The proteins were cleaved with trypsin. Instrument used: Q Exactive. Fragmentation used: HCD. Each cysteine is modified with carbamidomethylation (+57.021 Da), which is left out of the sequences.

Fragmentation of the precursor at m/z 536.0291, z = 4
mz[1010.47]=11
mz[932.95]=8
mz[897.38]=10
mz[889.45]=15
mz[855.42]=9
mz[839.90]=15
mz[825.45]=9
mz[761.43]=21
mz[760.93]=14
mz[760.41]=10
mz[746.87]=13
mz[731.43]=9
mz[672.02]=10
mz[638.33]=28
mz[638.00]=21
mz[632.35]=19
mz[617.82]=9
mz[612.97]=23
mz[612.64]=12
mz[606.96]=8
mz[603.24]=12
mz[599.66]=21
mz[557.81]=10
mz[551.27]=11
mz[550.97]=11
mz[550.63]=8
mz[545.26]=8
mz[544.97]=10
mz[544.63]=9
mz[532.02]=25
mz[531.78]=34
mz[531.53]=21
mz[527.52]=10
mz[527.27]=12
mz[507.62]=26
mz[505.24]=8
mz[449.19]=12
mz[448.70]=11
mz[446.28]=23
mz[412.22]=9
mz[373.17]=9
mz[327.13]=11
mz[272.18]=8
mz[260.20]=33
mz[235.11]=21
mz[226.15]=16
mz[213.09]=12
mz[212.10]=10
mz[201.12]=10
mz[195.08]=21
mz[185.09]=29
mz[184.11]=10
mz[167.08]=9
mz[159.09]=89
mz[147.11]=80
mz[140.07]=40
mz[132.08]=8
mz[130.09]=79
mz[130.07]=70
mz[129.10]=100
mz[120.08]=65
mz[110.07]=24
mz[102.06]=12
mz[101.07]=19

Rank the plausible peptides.
QTDFEHRIPKEQWWLK
Confidence in the match: firm, 99%
Not ruled out: none close

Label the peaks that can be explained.
ion	m/z
y1-H2O+	129.10
imm W	159.09
y1+	147.11
y1-NH3+	130.09
imm F	120.08
parent-NH3++++	531.78
y2+	260.20
y14+++ iso1	638.33
y11+++	507.62
parent-NH3++++ iso1	532.02
imm H	110.07
y3+	446.28
y14+++	638.00
y13+++	599.66
y11++ iso1	761.43
parent-H2O++++	531.53
y4+	632.35
a1+	101.07
internal PK	226.15
b13-NH3++	839.90
y6+	889.45
y11++	760.93
b12-NH3++	746.87
b2-NH3+	213.09
b5-H2O+	603.24
imm E	102.06
b7-NH3++	449.19
b8-NH3+	1010.47
b7-H2O++	448.70
y12+++ iso1	550.97
b3-H2O+	327.13
b2-H2O+	212.10
y8++	557.81
y5+	760.41
b7-NH3+	897.38
b10-H2O++	617.82
y12++	825.45
internal PKEQWW	855.42
internal WW	373.17
b8-H2O++	505.24
b14-NH3++	932.95
y12+++	550.63

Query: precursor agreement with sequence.
The calculated m/z equals 536.0286; accordingly, the error equals +0.9 ppm.

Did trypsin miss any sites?
After R7 and K10; 2 in total.

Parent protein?
ATP-dependent 6-phosphofructokinase, muscle type (PFKM, P08237), residues 729 to 744; number of other genes with the same peptide: 1.

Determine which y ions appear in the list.
y1, y2, y3, y4, y5, y6, y8, y11, y12, y13 and y14.